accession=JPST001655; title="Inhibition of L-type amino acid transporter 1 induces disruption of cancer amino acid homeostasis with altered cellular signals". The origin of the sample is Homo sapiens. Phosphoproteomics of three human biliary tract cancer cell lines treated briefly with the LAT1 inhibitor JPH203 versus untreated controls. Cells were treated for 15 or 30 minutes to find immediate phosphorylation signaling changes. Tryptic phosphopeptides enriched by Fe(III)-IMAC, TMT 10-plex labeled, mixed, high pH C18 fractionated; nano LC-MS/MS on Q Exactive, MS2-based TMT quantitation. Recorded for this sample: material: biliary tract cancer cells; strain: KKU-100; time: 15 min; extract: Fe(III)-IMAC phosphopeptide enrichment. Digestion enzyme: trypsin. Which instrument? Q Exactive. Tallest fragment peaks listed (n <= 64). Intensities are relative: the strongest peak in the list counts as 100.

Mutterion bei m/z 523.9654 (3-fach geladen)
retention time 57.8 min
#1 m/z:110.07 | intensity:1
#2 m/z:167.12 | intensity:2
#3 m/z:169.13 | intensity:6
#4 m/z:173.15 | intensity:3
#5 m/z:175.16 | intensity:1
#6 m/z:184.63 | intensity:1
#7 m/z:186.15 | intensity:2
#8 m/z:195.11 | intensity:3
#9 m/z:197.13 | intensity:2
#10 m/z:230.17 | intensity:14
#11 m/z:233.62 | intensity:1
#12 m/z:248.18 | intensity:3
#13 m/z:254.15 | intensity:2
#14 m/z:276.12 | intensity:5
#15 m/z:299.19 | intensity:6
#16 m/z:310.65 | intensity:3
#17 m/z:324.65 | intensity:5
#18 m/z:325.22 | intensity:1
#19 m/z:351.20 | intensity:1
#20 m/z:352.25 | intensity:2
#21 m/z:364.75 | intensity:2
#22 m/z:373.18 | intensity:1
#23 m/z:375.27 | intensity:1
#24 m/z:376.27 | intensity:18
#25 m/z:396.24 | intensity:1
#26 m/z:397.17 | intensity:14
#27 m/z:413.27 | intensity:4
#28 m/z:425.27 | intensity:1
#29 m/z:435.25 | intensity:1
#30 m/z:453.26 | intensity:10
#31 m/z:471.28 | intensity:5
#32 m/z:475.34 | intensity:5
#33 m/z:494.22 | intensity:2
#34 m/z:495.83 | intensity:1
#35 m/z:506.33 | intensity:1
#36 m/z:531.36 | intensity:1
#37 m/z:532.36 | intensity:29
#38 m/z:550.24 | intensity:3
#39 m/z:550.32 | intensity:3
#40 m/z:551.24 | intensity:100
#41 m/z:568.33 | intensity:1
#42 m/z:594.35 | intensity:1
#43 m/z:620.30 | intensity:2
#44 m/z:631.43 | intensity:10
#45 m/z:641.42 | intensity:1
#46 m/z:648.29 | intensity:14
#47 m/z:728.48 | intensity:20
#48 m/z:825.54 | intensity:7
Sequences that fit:
* [TMT6plex]-S[Phospho]PGPPPPVGVK[TMT6plex] | 0.99
Chemical formula: C64[13C]8H119N14[15N]2O20P | Theoretical neutral mass: 1568.8733 Da | Precursor error: +0.7 ppm | Intensity explained: 83% | Source protein: Probable E3 ubiquitin-protein ligase IRF2BPL (IRF2BPL, Q9H1B7) | Protein's organism: Homo sapiens | Neutral mass: 1568.874 Da
Matched peaks: 167.12 [internal-PP-CO] | 169.13 [internal-PV-CO] | 195.11 [internal-PP] | 197.13 [internal-PV] | 230.17 [tag ion] | 254.15 [internal-PVG] | 351.20 [internal-PPVG] | 364.75 [y5^2] | 376.27 [y1] | 396.24 [b2-H3PO4] | 397.17 [b1] | 413.27 [y6^2] | 453.26 [b3-H3PO4] | 475.34 [y2] | 494.22 [b2] | 532.36 [y3] | 550.32 [b4-H3PO4] | 551.24 [b3] | 620.30 [a4] | 631.43 [y4] | 648.29 [b4] | 728.48 [y5] | 825.54 [y6]